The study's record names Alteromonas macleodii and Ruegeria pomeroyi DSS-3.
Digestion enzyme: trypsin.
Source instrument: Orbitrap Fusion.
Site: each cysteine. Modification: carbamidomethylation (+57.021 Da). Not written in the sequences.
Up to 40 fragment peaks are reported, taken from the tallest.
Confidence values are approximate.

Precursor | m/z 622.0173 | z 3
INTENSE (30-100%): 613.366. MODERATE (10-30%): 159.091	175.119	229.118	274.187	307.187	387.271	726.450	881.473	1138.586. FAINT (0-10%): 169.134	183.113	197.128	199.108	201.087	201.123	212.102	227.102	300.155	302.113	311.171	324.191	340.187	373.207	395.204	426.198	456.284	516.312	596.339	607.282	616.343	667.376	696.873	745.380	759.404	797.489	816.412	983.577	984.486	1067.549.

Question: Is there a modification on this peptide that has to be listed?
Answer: Negative.

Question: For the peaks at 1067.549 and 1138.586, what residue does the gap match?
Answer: With a residue mass of 71.037, alanine (A) matches the gap of 71.037.

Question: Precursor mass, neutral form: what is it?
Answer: 1863.030 Da, found by subtracting 1.00728 from the m/z and multiplying the difference by 3.

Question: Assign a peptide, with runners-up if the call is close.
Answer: IKVDPNVDWAIPELVR
ID confidence: very high, 99%

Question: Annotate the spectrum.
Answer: 175.119 is y1 +R, 274.187 is y2 +V, 387.271 is y3 +L, 516.312 is y4 +E, 613.366 is y5 +P, 307.187 is y5^2, 726.450 is y6 +I, 797.489 is y7 +A, 456.284 is b4, 667.376 is b6 +PN, 881.473 is b8 +VD, 1067.549 is b9 +W, 1138.586 is b10 +A, 596.339 is y5-NH3, 616.343 is precursor-NH3^3, 199.108 is int PE-CO, 212.102 is int PN, 227.102 is int PE, 302.113 is int DW, 311.171 is int PNV, 340.187 is int IPE, 426.198 is int VDPN, 159.091 is immonium W

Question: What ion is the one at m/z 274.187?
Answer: It is y2 at m/z 274.187: the last 2 residues (VR), charge 1+.

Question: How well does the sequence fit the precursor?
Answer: Theoretical m/z 622.0158; mass error +2.5 ppm.

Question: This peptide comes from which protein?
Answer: Branched-chain amino acid ABC transporter, periplasmic branched-chain amino acid-binding protein (SPO3705, Q5LM59, Ruegeria pomeroyi), residues 362 to 377.

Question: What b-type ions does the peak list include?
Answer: b4, b6, b8, b9 and b10.